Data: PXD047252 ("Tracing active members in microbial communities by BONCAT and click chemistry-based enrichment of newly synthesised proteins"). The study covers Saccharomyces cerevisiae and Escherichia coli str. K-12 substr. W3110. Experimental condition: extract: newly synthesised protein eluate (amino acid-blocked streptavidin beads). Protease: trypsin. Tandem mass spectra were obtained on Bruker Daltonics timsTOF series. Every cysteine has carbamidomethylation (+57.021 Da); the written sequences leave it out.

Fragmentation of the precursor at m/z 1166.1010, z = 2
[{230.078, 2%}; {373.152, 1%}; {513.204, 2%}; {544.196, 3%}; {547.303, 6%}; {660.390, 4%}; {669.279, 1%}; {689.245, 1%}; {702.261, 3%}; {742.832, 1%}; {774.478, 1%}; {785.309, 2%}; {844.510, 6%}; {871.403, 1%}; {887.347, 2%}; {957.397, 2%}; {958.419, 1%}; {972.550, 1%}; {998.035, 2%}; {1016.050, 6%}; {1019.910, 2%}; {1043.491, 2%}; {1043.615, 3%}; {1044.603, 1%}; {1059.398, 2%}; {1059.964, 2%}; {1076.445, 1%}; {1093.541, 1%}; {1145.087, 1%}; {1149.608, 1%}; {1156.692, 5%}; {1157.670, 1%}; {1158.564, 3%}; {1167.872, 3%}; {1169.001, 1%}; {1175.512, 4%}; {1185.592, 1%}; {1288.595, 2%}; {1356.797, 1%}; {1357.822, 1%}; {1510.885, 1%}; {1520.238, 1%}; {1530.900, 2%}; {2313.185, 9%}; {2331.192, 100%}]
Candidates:
#1 NDAAGDGTTTATVLAQAIITEGLK (confidence 90%)
Mods: none
Elemental formula: C98H167N27O38
Monoisotopic mass: 2330.1965 Da
Error: -3.9 ppm
Backbone bonds with an ion: 11 of 23
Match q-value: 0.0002
Source protein: Chaperonin GroEL (groEL, P0A6F7)
Location: 82-105
Termini: one end was not made by the enzyme
Fragment assignments: 230.078 (b2), 544.196 (b6), 547.303 (y5), 660.390 (y6), 702.261 (b8), 785.309 (b9-H2O), 844.510 (y8), 887.347 (b10-NH3), 957.397 (b11-H2O), 1016.050 (y21(2+)), 1043.615 (y10), 1076.445 (b12), 1156.692 (y11), 1175.512 (b13), 1288.595 (b14), 1356.797 (y13), 1510.885 (y15-H2O), 2331.192 (prec)